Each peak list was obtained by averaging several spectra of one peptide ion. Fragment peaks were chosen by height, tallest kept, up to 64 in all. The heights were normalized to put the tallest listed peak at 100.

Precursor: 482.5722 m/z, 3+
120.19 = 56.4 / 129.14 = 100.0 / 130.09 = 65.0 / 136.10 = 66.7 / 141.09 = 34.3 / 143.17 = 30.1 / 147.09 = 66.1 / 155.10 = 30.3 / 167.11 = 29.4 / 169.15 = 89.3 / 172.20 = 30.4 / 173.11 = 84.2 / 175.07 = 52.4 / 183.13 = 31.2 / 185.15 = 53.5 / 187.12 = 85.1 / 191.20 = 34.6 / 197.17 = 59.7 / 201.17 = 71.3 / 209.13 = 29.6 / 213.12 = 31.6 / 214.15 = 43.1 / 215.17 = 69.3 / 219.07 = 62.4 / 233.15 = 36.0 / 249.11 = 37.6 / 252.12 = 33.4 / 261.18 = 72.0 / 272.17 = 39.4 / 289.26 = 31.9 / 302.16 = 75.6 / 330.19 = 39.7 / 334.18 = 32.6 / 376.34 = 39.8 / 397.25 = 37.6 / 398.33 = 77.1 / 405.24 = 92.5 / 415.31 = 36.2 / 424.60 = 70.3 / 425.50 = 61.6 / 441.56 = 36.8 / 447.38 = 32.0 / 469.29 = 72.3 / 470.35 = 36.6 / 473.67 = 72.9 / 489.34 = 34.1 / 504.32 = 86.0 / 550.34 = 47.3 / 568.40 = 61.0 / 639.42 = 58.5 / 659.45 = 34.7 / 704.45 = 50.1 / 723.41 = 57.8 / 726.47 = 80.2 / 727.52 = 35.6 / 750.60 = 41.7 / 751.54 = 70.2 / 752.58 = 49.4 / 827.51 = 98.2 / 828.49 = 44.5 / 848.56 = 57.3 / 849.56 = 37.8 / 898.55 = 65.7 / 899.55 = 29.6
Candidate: VDGEFATSAVAHNK - 99%
Backbone bonds with an ion: 11 of 13
Labelled peaks:
- imm F, 120.19
- y_1-H2O, 129.14
- y_1, 147.09
- a_2, 187.12
- b_2, 215.17
- y_2, 261.18
- b_3, 272.17
- y_3, 398.33
- y_4, 469.29
- b_10^2, 489.34
- y_5-H2O, 550.34
- y_5, 568.40
- y_6, 639.42
- y_7, 726.47
- y_7+i, 727.52
- y_8, 827.51
- y_8+i, 828.49
- y_9, 898.55
- y_9+i, 899.55

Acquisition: The sample is from Zea mays. Method used for fragmentation: HCD. Low-resolution MS/MS; allow 0.5 m/z on fragment masses.